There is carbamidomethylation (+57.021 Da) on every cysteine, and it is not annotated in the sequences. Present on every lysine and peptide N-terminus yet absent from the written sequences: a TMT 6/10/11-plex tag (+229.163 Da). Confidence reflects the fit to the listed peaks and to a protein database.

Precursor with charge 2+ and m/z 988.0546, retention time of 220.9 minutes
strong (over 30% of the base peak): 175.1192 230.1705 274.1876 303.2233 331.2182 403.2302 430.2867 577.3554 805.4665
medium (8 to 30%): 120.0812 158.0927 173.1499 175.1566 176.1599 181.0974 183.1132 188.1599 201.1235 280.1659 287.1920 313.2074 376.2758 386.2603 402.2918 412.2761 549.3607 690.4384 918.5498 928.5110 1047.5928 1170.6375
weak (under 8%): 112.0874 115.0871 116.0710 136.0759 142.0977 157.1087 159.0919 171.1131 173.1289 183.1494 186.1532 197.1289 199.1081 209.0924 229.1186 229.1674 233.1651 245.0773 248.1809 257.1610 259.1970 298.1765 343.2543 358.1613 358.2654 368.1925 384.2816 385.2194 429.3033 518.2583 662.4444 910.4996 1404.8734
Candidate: TVFIDLEPTVIDEVR (0.99)
PTMs: only the fixed ones
Formula: C87[13C]4H148N19[15N]O28
Precursor mass error: +3.5 ppm
Explained intensity: 79%
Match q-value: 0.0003
Residues the ladder does not order: P8-I11
Annotation: 112.0874 = immonium R-17 | 120.0812 = immonium F | 157.1087 = y1-18 | 158.0927 = y1-17 | 171.1131 = internal-PT-28 | 173.1289 = internal-TV-28 | 175.1192 = y1 | 181.0974 = internal-PT-18 | 183.1132 = internal-TV-18 | 199.1081 = internal-PT | 201.1235 = internal-TV | 229.1186 = internal-ID | 230.1705 = cleaved tag | 245.0773 = internal-DE | 257.1610 = y2-17 | 274.1876 = y2 | 280.1659 = internal-PTV-18 | 298.1765 = internal-PTV | 303.2233 = a1 | 331.2182 = b1 | 358.1613 = internal-DLE | 385.2194 = y3-18 | 402.2918 = a2 | 403.2302 = y3 | 412.2761 = b2-18 | 430.2867 = b2 | 518.2583 = y4 | 549.3607 = a3 | 577.3554 = b3 | 662.4444 = a4 | 690.4384 = b4 | 805.4665 = b5 | 910.4996 = y8-18 | 918.5498 = b6 | 928.5110 = y8 | 1047.5928 = b7 | 1170.6375 = y10

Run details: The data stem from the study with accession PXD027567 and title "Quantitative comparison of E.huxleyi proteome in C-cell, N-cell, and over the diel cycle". Sample origin: Emiliania huxleyi. The proteins had been digested by trypsin. The instrument was Q Exactive HF, and the fragmentation method was HCD.